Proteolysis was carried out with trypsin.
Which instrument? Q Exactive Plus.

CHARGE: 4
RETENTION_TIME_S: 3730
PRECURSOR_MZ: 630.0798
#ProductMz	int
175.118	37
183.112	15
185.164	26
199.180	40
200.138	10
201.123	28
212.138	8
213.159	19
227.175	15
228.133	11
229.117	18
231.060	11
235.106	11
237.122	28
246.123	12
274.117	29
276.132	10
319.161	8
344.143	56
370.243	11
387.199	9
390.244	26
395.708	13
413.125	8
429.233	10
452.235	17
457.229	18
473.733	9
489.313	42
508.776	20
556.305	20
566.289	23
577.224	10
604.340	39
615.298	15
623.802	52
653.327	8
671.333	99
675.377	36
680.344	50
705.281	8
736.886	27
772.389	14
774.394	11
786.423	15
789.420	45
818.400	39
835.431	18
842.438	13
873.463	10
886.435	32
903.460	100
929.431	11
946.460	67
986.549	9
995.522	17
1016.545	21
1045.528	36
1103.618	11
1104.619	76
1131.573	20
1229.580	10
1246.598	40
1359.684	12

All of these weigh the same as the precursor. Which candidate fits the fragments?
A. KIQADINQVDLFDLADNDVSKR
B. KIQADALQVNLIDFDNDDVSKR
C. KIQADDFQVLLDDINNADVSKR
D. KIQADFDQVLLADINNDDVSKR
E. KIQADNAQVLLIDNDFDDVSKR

Option C.

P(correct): 0.99
Peaks accounted for:
  175.118 y1
  185.164 internal VL-CO
  199.180 internal LL-CO
  200.138 internal QV-CO
  201.123 internal LD-CO
  212.138 b4-H2O++
  213.159 internal VL
  227.175 internal LL
  228.133 internal QV
  229.117 internal LD
  231.060 internal DD
  276.132 internal FQ
  344.143 internal LDD
  370.243 b3
  390.244 y3
  452.235 y8++
  457.229 internal LLDD
  473.733 b8++
  489.313 y4
  508.776 y9++
  556.305 b5
  566.289 y10++
  604.340 y5
  623.802 y11++
  653.327 b6-H2O
  671.333 b6
  675.377 y6
  680.344 y12++
  736.886 y13++
  772.389 y7-NH3
  786.423 y14++
  789.420 y7
  818.400 b7
  886.435 y8-NH3
  903.460 y8
  929.431 b8-NH3
  946.460 b8
  1016.545 y9
  1045.528 b9
  1131.573 y10
  1229.580 y11-NH3
  1246.598 y11
  1359.684 y12